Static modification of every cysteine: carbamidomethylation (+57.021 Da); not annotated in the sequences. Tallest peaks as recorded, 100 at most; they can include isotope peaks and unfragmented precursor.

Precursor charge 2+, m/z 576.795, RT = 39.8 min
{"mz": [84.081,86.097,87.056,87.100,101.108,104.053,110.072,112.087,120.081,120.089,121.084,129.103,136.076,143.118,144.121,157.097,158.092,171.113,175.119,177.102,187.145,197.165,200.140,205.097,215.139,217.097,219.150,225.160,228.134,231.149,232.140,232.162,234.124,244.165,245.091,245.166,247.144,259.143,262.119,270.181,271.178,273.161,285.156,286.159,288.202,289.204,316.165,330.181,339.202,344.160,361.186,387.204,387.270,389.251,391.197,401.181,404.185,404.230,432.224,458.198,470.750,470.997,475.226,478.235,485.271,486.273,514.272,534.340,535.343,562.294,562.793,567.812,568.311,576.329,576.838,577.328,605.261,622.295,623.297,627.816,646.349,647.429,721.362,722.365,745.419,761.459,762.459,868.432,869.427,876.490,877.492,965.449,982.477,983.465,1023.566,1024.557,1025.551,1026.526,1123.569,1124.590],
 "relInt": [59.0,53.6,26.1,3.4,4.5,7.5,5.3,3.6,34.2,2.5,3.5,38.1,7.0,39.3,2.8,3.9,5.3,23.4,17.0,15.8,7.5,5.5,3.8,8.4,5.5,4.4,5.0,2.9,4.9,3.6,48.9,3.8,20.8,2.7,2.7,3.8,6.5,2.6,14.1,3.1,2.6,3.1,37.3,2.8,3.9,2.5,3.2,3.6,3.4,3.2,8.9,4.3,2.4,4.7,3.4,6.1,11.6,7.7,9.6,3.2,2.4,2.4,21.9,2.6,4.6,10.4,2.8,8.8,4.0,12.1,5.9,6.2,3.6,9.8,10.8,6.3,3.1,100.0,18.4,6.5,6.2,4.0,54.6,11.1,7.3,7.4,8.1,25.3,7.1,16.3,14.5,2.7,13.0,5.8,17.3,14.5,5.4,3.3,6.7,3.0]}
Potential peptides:
* GLNFVFAGDGR | firm, 99%
Molecular formula: C52H77N15O15 | Explained intensity: 58% | Cleavages seen: 8 of 10 | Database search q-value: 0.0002 | From protein: Ornithine carbamoyltransferase (argF, B0M9C8) | Protein positions: 153-163 | Measured neutral mass: 1151.575 Da | Stretches of unproven order: G1-L2, G8-D9
Fragment matches:
86.097  imm L/I
87.056  imm N
87.100  imm L/I M+1
112.087  imm R-NH3
120.081  imm F
121.084  imm F M+1
143.118  a2
144.121  a2 M+1
158.092  y1-NH3
171.113  b2
175.119  y1
200.140  internal LN-CO
219.150  internal FV-CO
228.134  internal LN
232.140  y2
234.124  internal NF-CO
247.144  internal FV
262.119  internal NF
285.156  b3
286.159  b3 M+1
361.186  y7++
404.185  y4
404.230  a4
432.224  b4
458.198  y5-NH3
475.226  y5
514.272  b5-NH3
622.295  y6
623.297  y6 M+1
721.362  y7
722.365  y7 M+1
868.432  y8
965.449  y9-NH3
982.477  y9

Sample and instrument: Species listed for the study: Anaerostipes caccae and Pseudoramibacter alactolyticus. Sample conditions: material: cells; time: mid-exponential phase. The proteins were cleaved with trypsin. Instrument and fragmentation method: Q Exactive, HCD.